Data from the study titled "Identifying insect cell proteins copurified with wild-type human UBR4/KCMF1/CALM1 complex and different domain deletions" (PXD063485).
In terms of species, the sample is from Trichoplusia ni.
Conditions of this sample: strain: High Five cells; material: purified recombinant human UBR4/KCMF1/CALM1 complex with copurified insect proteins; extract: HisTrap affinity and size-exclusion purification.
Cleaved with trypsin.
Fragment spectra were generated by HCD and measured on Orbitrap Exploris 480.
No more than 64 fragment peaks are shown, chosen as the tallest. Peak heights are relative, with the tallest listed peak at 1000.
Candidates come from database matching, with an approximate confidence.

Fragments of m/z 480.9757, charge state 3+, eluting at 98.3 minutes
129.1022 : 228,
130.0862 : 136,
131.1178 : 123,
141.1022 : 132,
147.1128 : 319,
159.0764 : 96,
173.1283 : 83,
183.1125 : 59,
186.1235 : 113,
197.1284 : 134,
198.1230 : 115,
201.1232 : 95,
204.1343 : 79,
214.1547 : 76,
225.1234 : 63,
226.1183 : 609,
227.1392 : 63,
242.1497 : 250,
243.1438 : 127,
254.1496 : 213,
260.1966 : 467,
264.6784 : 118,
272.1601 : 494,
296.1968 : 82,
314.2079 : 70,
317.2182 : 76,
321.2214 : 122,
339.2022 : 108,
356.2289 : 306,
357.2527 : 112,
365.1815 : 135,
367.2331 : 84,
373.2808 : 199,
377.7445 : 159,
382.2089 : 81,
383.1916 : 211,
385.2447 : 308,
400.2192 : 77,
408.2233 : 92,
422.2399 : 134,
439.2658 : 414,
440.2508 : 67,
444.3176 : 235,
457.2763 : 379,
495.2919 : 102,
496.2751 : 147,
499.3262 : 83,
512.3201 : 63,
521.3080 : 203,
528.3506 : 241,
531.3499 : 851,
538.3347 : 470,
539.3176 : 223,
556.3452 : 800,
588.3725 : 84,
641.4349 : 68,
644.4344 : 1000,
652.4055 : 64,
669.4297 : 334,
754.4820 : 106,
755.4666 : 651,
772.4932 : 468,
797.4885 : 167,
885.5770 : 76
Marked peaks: 147.1128 is y1 +K; 260.1966 is y2 +L; 373.2808 is y3 +L; 444.3176 is y4 +A; 531.3499 is y5 +S; 644.4344 is y6 +L; 772.4932 is y7 +Q; 885.5770 is y8 +L; 243.1438 is b2 +[Carbamidomethyl]-GK; 356.2289 is b3 +I; 457.2763 is b4 +T; 556.3452 is b5 +V; 669.4297 is b6 +L; 797.4885 is b7 +Q; 129.1022 is y1-18; 130.0862 is y1-17; 314.2079 is y6-17^2+; 754.4820 is y7-18; 755.4666 is y7-17; 377.7445 is y7-18^2+; 226.1183 is b2-17; 339.2022 is b3-17; 439.2658 is b4-18; 440.2508 is b4-17; 538.3347 is b5-18; 539.3176 is b5-17; 652.4055 is b6-17; 528.3506 is a5; 641.4349 is a6; 159.0764 is int SA; 173.1283 is int TV-28; 183.1125 is int TV-18; 201.1232 is int TV; 214.1547 is int LQ-28; 242.1497 is int LQ; 254.1496 is int LSA-18; 272.1601 is int LSA; 385.2447 is int LSAL; 400.2192 is int QLSA
Best candidate: [Carbamidomethyl]-GKITVLQLSALLK, moderate
Measured neutral mass: 1439.905 Da